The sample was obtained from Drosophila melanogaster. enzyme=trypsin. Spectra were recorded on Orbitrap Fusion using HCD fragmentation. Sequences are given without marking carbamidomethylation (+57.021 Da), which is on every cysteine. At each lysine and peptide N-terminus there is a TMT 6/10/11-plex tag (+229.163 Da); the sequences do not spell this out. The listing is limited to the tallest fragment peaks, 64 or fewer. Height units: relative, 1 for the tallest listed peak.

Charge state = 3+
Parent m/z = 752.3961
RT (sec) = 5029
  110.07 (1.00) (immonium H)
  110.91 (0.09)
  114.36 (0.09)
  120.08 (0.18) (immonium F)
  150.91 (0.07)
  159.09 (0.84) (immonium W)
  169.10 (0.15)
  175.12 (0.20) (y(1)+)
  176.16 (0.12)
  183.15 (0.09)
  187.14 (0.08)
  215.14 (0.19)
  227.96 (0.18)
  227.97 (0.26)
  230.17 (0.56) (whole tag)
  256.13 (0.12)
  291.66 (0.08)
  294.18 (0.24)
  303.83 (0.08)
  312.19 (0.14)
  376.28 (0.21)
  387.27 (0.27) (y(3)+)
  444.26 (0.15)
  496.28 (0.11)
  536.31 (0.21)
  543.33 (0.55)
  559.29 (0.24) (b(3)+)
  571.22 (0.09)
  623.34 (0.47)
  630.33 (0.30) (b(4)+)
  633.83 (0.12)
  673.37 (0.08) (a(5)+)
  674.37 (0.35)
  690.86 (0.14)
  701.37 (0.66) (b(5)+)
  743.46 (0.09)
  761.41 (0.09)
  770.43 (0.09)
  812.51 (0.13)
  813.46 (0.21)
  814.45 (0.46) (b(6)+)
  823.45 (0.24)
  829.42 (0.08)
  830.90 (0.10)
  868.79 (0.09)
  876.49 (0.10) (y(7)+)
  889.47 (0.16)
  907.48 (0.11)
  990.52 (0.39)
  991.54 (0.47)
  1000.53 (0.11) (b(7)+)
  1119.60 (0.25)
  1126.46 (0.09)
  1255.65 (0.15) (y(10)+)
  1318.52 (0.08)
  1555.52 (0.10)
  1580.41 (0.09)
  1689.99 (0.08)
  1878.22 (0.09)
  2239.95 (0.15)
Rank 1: EAEAALWHQNLFNDLVR
Certainty: almost certain
Alternative assignments: -
Mods: only the fixed ones | Formula: C99[13C]4H156N27[15N]O29 | Error: -1.5 ppm | Share of listed intensity explained: 41% | Bond coverage: 8 of 16 | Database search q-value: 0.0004 | From protein: Pyruvate kinase (Pyk, O62619) | Residues: 387-403 | Precursor neutral mass: 2254.166 Da